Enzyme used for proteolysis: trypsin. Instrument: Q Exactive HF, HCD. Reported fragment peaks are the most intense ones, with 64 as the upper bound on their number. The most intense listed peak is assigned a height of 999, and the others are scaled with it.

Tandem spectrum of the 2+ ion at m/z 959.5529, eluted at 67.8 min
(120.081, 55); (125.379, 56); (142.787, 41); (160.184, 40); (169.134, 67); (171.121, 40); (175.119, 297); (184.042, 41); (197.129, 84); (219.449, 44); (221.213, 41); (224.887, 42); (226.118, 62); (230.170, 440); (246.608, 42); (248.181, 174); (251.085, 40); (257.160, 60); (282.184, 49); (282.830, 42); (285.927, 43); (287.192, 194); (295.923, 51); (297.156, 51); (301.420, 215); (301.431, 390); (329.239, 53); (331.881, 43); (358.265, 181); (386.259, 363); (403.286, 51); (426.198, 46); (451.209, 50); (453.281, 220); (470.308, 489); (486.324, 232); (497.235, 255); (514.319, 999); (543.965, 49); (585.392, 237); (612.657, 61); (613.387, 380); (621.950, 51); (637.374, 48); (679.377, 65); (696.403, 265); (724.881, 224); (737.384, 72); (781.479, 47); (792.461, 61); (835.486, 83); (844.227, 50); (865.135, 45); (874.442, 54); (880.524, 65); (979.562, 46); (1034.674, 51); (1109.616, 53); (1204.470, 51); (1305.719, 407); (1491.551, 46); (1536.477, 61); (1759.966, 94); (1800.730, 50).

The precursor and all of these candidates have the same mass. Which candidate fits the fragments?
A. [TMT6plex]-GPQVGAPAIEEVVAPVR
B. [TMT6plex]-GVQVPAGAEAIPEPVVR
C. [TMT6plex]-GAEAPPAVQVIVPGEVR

(B)
Matched ions (b and y): 2 for A, 11 for B and 2 for C.

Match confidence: 99%
Marked peaks: b3+ at 514.319, y4+ at 470.308, cleaved tag at 230.170, y13+ at 1305.719, b4+ at 613.387, b2+ at 386.259, y1+ at 175.119, y6+ at 696.403, int. PAGAEA at 497.235, a4+ at 585.392, a3+ at 486.324, y4-NH3+ at 453.281, b1+ at 287.192, a2+ at 358.265, int. VP at 197.129, int. VP-CO at 169.134, y6-NH3+ at 679.377, y8+ at 880.524, int. PAG at 226.118, y7-NH3+ at 792.461, y2-NH3+ at 257.160, b10+ at 1109.616, int. PAGA at 297.156, b6+ at 781.479, int. PAGAE at 426.198